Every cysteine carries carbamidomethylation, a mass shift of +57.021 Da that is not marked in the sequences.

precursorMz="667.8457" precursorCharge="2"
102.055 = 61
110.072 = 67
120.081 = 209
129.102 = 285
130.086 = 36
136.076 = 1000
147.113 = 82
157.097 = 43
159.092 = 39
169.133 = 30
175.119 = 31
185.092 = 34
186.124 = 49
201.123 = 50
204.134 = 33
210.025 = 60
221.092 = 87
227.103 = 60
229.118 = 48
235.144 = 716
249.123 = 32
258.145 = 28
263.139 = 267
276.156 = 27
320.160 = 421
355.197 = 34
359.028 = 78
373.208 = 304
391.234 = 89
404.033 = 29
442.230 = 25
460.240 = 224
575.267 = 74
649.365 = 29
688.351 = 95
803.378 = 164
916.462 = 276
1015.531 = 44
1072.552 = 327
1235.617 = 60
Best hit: VYGVLDLDSPEK (high, 99%)
Modified residues: none
Elemental formula: C60H95N13O21
Calculated monoisotopic mass: 1333.6765 Da
Explained intensity: 86%
Bonds covered: 11 of 11
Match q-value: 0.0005
Source protein: GAF domain-containing protein (SAMN05660923_00821, A0A1H2TVQ6)
Protein's organism: Tepidimicrobium xylanilyticum
Precursor neutral mass: 1333.677 Da
Order taken from the database: none
Fragment assignments: 147.113 = y1+, 276.156 = y2+, 373.208 = y3+, 460.240 = y4+, 575.267 = y5+, 688.351 = y6+, 803.378 = y7+, 916.462 = y8+, 1015.531 = y9+, 1072.552 = y10+, 1235.617 = y11+, 263.139 = b2+, 320.160 = b3+, 129.102 = y1-H2O+, 130.086 = y1-NH3+, 258.145 = y2-H2O+, 355.197 = y3-H2O+, 442.230 = y4-H2O+, 235.144 = a2+, 157.097 = GV internal, 185.092 = SP internal, 201.123 = LD-CO internal, 221.092 = YG internal, 227.103 = PE internal, 229.118 = LD internal, 102.055 = immonium E, 136.076 = immonium Y

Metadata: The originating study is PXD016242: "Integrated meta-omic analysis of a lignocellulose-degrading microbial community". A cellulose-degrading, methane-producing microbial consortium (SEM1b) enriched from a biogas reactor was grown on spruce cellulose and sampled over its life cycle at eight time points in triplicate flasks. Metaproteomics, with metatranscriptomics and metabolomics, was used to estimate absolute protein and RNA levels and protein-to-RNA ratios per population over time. Sample conditions: organism: SEM1b microbial consortium (Ruminiclostridium thermocellum, Coprothermobacter proteolyticus, Methanothermobacter thermautotrophicus and others); material: cells from culture; medium: spruce cellulose medium; time: 13 h. Enzyme used for proteolysis: trypsin. MS2 spectra: HCD, acquired on Q Exactive.